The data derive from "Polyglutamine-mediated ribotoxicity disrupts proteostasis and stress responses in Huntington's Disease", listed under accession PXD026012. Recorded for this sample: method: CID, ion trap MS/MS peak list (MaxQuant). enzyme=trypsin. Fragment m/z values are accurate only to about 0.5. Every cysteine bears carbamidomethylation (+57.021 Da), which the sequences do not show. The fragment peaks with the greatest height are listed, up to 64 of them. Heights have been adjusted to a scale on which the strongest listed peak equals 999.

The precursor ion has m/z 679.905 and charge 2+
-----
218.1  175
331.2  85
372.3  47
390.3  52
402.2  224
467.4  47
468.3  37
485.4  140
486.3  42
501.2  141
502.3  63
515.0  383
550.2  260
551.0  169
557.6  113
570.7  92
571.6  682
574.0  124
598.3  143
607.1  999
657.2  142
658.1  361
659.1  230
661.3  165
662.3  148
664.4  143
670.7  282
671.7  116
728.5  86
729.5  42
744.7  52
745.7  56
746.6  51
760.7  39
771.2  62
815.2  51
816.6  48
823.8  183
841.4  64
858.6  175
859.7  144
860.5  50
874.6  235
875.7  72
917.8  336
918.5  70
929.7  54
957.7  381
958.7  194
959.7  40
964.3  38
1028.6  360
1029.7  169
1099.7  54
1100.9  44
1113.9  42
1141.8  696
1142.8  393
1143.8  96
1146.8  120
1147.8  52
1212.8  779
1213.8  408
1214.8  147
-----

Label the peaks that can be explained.
218.1 [y2+ +AK], 331.2 [y3+ +L], 402.2 [y4+ +A], 571.6 [b5+], 858.6 [b8+ +SIS], 957.7 [b9+ +V], 1028.6 [b10+ +A], 1141.8 [b11+ +L], 1212.8 [b12+ +A], 918.5 [y9-NH3+], 929.7 [a9+], 1113.9 [a11+], 958.7 [b9+ isotope], 1029.7 [b10+ isotope], 1142.8 [b11+ isotope], 1213.8 [b12+ isotope]

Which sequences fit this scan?
1) IPNVFSISVALAK, 99%

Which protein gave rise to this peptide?
Pleckstrin homology domain-containing family H member 2 (PLEKHH2, Q8IVE3, Homo sapiens), residues 443 to 455.